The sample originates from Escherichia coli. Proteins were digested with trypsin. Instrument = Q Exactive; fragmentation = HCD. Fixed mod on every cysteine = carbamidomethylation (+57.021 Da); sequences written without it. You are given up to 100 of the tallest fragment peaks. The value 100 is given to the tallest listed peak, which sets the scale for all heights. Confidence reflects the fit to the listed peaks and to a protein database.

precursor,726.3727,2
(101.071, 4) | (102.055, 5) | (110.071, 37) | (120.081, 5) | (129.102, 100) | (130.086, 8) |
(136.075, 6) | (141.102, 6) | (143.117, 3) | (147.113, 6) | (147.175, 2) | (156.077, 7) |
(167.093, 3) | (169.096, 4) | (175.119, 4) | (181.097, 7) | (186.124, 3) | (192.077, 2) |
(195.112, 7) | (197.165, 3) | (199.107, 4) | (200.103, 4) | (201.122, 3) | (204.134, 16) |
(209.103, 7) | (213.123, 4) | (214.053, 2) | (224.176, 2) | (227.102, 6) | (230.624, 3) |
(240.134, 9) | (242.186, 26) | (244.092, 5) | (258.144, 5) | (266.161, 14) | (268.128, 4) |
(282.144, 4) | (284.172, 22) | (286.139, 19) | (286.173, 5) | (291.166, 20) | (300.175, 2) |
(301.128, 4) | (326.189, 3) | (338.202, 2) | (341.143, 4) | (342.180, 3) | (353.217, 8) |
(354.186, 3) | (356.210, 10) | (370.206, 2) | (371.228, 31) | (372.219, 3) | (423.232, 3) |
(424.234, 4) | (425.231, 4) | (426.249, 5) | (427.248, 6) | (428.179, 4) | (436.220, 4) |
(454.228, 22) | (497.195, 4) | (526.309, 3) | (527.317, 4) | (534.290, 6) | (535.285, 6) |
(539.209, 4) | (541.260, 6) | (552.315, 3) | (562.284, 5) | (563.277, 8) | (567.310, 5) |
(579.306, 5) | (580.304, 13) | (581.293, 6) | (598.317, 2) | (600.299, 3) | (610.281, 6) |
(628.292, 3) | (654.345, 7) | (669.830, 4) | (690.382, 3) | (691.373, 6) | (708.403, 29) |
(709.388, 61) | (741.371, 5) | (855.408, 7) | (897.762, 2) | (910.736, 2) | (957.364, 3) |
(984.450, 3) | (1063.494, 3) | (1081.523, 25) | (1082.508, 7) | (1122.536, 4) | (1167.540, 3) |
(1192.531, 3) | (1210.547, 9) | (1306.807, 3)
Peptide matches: unidentified
Observed mass: 1450.731 Da